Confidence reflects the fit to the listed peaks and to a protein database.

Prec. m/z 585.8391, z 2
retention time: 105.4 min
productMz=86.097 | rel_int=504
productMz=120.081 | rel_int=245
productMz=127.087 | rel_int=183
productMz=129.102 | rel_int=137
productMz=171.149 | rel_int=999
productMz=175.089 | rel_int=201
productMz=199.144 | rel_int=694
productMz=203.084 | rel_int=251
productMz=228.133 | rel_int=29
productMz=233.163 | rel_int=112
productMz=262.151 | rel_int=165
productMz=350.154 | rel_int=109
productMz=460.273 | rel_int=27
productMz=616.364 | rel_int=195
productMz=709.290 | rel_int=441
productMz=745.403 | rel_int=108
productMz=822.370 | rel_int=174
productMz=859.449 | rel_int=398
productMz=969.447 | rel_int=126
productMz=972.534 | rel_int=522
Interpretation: VVINEGVELAK - 0.99
Molecular formula: C52H91N13O17
Precursor mass error: -1.7 ppm
Matched intensity: 64%
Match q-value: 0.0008
Protein's organism: Pseudomonas putida
Order not fixed by the main ion series: G6-V7, E8-K11
Matched peaks:
imm(L/I) 86.097
y_1-H2O 129.102
a_2 171.149
b_2 199.144
internal IN 228.133
y_4 460.273
y_6 616.364
y_7 745.403
y_8 859.449
y_9 972.534

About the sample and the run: The sample was obtained from Pseudomonas putida KT2440. Conditions of this sample: strain: PaW85 (KT2440 isogenic); material: whole cells; genotype: truA deletion; medium: M9 glucose + casamino acids; time: mid-log phase. The digesting enzyme was trypsin. The experiment used LTQ Orbitrap XL as its mass spectrometer.